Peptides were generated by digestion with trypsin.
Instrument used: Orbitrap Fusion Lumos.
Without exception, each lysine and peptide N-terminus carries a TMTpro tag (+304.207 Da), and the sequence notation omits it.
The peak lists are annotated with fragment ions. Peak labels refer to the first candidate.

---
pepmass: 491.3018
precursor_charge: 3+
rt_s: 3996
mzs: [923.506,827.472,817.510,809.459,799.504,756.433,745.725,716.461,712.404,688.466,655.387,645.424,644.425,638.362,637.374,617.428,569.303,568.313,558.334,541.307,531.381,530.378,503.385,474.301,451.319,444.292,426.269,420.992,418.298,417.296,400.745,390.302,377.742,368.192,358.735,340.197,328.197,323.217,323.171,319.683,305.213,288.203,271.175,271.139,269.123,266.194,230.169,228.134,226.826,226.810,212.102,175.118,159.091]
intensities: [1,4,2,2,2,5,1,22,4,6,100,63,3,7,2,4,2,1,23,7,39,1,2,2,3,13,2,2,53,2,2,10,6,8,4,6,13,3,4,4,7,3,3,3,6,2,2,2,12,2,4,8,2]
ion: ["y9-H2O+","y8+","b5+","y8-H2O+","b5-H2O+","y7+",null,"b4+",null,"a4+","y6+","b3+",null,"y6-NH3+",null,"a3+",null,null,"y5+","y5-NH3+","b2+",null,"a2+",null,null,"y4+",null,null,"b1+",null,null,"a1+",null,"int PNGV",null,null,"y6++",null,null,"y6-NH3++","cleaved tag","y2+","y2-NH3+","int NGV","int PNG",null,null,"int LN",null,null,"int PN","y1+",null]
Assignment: LLNATPNGVIR - 99%
Molecular formula: C59[13C]7H115N17[15N]2O18; Theoretical neutral mass: 1470.8843 Da